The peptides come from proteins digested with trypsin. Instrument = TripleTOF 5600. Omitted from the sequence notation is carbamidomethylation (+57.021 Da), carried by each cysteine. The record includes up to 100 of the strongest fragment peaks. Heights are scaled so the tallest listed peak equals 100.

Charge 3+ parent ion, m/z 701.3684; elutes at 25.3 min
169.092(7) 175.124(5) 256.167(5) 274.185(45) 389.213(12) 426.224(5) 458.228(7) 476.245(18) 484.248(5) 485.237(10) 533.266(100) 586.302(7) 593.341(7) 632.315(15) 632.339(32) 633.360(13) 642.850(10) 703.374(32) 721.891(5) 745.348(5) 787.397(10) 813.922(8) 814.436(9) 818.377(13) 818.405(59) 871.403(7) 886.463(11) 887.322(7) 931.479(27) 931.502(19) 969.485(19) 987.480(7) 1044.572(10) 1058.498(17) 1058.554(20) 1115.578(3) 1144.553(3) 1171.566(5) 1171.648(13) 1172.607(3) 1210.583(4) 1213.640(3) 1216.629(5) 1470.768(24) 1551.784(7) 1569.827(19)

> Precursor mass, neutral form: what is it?
By the relation M = (m/z − 1.00728) × 3, M is 2101.083 Da.

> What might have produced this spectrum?
VKVDDETVTALLDAVGSDVR (confidence 0.99)

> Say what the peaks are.
y1 = 175.124, y2 = 274.185, y3 = 389.213, y4 = 476.245, y5 = 533.266, y6 = 632.339, y7 = 703.374, y8 = 818.405, y9 = 931.479, y10 = 1044.572, y11 = 1115.578, y12 = 1216.629, b7 = 787.397, b8 = 886.463, b9 = 987.480, b10 = 1058.554, b11 = 1171.648, b11 2+ = 586.302, b12 2+ = 642.850, b14 = 1470.768, b15 = 1569.827, b16 2+ = 813.922, y4-H2O = 458.228, b9-H2O = 969.485, b9-H2O 2+ = 485.237, b15-H2O = 1551.784, b16 2+ isotope = 814.436

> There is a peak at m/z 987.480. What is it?
Assignment for m/z 987.480: b9, i.e. the first 9 residues (VKVDDETVT), charge 1+.

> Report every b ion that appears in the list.
b7, b8, b9, b10, b11, b12, b14, b15 and b16.

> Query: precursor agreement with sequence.
The m/z should be 701.3707 in theory, so the error is -3.3 ppm.

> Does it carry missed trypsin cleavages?
1; cleavage was missed after K2.